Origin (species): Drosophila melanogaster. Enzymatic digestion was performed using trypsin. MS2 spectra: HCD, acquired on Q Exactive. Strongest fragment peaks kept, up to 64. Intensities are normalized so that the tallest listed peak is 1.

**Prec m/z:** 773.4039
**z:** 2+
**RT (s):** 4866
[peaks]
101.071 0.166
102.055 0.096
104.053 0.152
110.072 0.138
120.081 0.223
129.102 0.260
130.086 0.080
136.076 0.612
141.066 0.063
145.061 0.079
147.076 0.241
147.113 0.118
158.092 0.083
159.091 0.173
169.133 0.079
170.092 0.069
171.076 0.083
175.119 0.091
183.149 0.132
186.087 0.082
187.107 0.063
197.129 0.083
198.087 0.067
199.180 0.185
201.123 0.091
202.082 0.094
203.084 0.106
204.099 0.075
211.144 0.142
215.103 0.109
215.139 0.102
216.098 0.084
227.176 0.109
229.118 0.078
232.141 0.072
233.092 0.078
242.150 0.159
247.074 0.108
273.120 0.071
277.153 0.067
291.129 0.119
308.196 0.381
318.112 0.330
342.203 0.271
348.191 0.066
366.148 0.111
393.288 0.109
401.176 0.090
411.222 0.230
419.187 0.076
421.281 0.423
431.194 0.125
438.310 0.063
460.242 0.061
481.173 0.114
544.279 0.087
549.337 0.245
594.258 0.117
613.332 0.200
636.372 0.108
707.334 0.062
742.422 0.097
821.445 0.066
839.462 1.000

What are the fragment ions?
- y2 +GA, 147.076
- y3 +G, 204.099
- y4 +S, 291.129
- y5 +Q, 419.187
- y9, 839.462
- b2 +LL, 227.176
- b3 +D, 342.203
- b5 +MA, 544.279
- b6 +Y, 707.334
- y3-H2O, 186.087
- y4-H2O, 273.120
- y5-H2O, 401.176
- y9-H2O, 821.445
- a2, 199.180
- int. SGG, 202.082
- int. PPI, 308.196
- int. DMA, 318.112
- int. MAY, 366.148
- int. PPII, 421.281
- int. LDMA, 431.194
- int. DMAY, 481.173
- int. PPIIQ, 549.337
- int. PPIIQS, 636.372
- imm. Q, 101.071
- imm. M, 104.053
- imm. Y, 136.076

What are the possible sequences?
LLDMAYPPIIQSGGA
Estimated confidence: 99%

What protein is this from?
FACT complex subunit spt16 (dre4, Q8IRG6), residues 239 to 253.

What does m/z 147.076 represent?
The peak at m/z 147.076 belongs to y2, i.e. the last 2 residues (GA), charge 1+.

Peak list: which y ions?
y2, y3, y4, y5 and y9.